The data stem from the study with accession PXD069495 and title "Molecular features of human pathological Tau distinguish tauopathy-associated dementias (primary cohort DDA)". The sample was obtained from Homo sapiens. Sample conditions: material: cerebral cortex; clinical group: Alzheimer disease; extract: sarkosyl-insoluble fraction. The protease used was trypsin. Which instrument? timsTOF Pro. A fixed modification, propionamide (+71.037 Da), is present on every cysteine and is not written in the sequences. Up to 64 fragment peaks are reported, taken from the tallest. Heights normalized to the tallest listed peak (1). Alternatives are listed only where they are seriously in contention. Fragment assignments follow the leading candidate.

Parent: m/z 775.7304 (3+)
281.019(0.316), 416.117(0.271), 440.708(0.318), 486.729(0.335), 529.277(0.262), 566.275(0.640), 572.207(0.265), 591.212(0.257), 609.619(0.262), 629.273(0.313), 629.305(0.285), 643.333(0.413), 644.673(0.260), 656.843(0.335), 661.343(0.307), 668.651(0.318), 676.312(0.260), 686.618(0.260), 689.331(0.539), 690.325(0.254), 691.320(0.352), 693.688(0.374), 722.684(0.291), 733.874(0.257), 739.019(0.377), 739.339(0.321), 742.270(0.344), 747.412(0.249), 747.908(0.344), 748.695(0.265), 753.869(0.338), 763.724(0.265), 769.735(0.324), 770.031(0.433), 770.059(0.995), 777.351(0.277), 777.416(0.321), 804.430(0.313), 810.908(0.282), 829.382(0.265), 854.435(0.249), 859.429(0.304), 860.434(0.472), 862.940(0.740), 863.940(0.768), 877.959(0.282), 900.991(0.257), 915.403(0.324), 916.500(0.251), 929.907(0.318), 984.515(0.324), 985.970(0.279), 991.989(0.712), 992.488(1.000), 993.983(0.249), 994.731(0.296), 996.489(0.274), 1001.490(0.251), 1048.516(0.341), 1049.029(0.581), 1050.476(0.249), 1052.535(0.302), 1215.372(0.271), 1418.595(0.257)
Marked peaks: {"y6": 689.331, "y8 +AV": 859.429, "y9 +H": 996.489, "y14^2": 747.412, "y16^2 +CG": 862.940, "y19^2 +GNS": 991.989, "y20^2 +I": 1048.516, "b14^2": 733.874, "b17^2 +AVA": 854.435, "b9-H2O": 915.403, "prec-H2O^3": 769.735, "prec-NH3^3": 770.059, "y14^2 isotope": 747.908, "y19^2 isotope": 992.488}
Proposed sequence: QTIGNSCGTIGLIHAVANNQDK (confidence 0.90)
Monoisotopic mass: 2324.1543 Da
Explained intensity: 29%
Backbone bonds with an ion: 8 of 21
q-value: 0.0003
Measured neutral mass: 2324.169 Da
Residues whose order the peaks leave open: Q1-T2, G4-S6, C7-G8, T9-I13, A15-V16, N18-K22